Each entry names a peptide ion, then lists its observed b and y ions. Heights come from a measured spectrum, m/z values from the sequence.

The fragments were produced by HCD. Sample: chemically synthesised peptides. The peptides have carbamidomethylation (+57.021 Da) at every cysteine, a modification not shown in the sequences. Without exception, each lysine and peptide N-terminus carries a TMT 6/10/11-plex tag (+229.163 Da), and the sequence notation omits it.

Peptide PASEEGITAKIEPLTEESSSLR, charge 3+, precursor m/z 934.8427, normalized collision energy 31
175.119 <216> = y1;
398.260 <91> = b2;
549.299 <125> = y5;
614.335 <79> = b4;
678.342 <102> = y6;
721.916 <352> = b10++;
743.377 <79> = b5;
778.458 <340> = b11++;
800.399 <45> = b6;
807.384 <45> = y7;
842.980 <999> = b12++;
859.480 <318> = y13++;
891.506 <534> = b13++;
894.999 <68> = y14++;
908.432 <57> = y8;
945.523 <159> = y15++;
948.048 <91> = b14++;
998.572 <102> = b15++;
1014.531 <91> = b8;
1030.575 <159> = y17++;
1063.093 <136> = b16++;
1085.568 <125> = b9;
1095.097 <159> = y18++;
1118.569 <534> = y10;
1127.615 <204> = b17++;
1203.134 <148> = y20++;
1214.647 <68> = b19++;
1247.611 <182> = y11;
1360.695 <102> = y12

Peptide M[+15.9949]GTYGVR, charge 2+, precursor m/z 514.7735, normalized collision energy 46
175.119 <999> = y1;
274.187 <70> = y2;
331.209 <80> = y3;
494.272 <310> = y4;
535.275 <60> = b3;
595.320 <40> = y5;
652.341 <450> = y6

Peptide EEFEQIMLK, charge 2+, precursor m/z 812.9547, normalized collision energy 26
359.213 <480> = b1;
376.276 <999> = y1;
488.255 <639> = b2;
489.360 <569> = y2;
620.400 <809> = y3;
635.324 <310> = b3;
733.484 <400> = y4;
764.366 <639> = b4;
861.543 <579> = y5;
892.425 <619> = b5;
990.586 <340> = y6;
1005.509 <749> = b6;
1136.550 <579> = b7;
1137.654 <559> = y7;
1249.634 <539> = b8;
1266.697 <430> = y8

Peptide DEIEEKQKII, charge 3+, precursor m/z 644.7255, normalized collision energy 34
345.197 <999> = b1;
474.240 <999> = b2;
544.384 <999> = y5++;
587.324 <399> = b3;
601.837 <599> = b6++;
602.444 <599> = y3;
608.905 <799> = y6++;
665.866 <399> = b7++;
673.426 <399> = y7++;
716.366 <599> = b4;
729.968 <599> = y8++;
794.490 <599> = y9++;
845.409 <399> = b5

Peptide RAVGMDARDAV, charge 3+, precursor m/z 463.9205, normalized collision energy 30
118.086 <70> = y1;
189.123 <30> = y2;
193.639 <50> = b1++;
229.158 <40> = b2++;
278.692 <30> = b3++;
307.203 <30> = b4++;
372.723 <40> = b5++;
430.237 <999> = b6++;
465.755 <80> = b7++;
531.289 <470> = y5;
601.319 <20> = b9++;
646.315 <200> = y6;
777.356 <40> = y7;
834.377 <80> = y8;
933.446 <20> = y9;
1004.483 <20> = y10

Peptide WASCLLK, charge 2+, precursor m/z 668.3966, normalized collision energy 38
376.276 <999> = y1;
416.250 <829> = b1;
487.287 <490> = b2;
489.360 <490> = y2;
574.319 <230> = b3;
602.444 <270> = y3;
734.349 <370> = b4;
762.474 <210> = y4;
847.433 <380> = b5;
849.507 <430> = y5;
920.544 <629> = y6;
960.517 <240> = b6

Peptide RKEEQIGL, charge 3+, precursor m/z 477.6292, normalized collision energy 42
132.102 <420> = y1;
189.123 <330> = y2;
193.639 <30> = b1++;
302.207 <10> = y3;
372.268 <30> = b2++;
386.271 <50> = b1;
436.790 <170> = b3++;
501.311 <999> = b4++;
565.340 <699> = b5++;
621.882 <30> = b6++;
650.393 <60> = b7++;
1001.614 <30> = b4;
1129.673 <10> = b5